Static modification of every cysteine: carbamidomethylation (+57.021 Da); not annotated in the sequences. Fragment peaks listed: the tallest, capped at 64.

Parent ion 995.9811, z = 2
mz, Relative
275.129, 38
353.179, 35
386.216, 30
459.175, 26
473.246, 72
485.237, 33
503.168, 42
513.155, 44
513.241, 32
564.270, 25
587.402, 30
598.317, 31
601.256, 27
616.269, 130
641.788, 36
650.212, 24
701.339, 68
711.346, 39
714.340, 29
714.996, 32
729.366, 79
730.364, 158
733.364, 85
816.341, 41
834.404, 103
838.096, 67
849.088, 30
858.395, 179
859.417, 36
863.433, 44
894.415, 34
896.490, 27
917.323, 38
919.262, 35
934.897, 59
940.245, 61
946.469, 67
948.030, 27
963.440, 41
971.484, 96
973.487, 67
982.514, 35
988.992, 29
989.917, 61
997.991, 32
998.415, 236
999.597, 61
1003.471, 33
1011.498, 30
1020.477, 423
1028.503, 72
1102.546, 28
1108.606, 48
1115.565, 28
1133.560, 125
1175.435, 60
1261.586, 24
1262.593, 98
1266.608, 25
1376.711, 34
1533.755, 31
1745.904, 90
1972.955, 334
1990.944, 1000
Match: MNQELIEIGETPYSNPR
Confidence in the match: 0.99
Other possibilities: none
Modifications: none
Monoisotopic mass: 1989.9466 Da
Mass error: +0.5 ppm
Explained intensity: 54%
Bond coverage: 10 of 16
Protein match: DNA ligase (ligA, A5FE87)
Position in protein: 181-197
Organism: Flavobacterium johnsoniae
Measured neutral mass: 1989.948 Da
Order not shown by the fragments: M1-N2, Q3-L5, P12-Y13, N15-R17
Peaks accounted for: y3 = 386.22, y4 = 473.25, int(NQEL) = 485.24, b5 = 616.27, b6-18 = 711.35, b6 = 729.37, y6 = 733.36, y7 = 834.40, b7 = 858.40, y8 = 963.44, b8 = 971.48, b9-17 = 1011.50, y9 = 1020.48, b9 = 1028.50, y10-18 = 1115.57, y10 = 1133.56, y11 = 1262.59, y15 = 1745.90, p = 1990.94

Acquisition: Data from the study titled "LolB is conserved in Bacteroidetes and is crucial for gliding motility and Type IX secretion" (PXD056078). Organism: Flavobacterium johnsoniae. Peptides were produced with trypsin as the protease. Which instrument? timsTOF Pro.